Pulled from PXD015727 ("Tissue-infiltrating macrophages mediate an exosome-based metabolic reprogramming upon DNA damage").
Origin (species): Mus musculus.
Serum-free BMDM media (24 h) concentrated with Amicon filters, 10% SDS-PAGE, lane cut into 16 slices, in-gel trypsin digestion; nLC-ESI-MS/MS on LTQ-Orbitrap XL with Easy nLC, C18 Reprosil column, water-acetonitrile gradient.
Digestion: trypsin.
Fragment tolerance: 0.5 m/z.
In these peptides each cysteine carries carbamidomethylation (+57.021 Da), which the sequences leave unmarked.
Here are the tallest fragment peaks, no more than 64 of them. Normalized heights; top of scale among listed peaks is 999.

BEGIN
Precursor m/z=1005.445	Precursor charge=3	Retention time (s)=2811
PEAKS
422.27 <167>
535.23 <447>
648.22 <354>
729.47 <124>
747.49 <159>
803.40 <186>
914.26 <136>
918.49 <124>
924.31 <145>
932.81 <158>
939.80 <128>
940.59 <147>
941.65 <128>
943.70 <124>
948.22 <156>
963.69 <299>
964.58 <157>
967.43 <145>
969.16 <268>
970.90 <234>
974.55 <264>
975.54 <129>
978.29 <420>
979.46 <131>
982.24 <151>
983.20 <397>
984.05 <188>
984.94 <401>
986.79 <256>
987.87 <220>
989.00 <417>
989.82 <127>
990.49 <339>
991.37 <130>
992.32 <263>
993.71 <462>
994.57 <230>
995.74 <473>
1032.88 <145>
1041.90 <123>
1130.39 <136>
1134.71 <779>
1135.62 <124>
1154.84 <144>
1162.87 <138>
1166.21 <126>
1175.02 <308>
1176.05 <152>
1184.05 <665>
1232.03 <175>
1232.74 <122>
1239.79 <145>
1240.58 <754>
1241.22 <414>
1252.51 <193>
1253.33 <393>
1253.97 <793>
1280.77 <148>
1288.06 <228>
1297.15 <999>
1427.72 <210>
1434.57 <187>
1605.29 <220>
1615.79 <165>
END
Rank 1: TASPDGYDCYFDNVGGEFSNAVILQM(+15.99)K, good, 90%
Mods: oxidation on M26; Chemical formula: C131H192N32O46S2; Theoretical neutral mass: 3013.3110 Da; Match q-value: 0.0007; Protein match: Prostaglandin reductase 1 (Ptgr1, Q91YR9); Residues: 205-231
Fragment ions: 422.27 y3; 535.23 y4; 648.22 y5; 729.47 y6-H2O; 747.49 y6; 967.43 b9; 1032.88 b19-H2O^2+; 1041.90 b19^2+; 1130.39 b10; 1134.71 b21^2+; 1175.02 b22-H2O^2+; 1184.05 b22^2+; 1240.58 b23^2+; 1288.06 b24-H2O^2+; 1297.15 b24^2+; 1434.57 b26^2+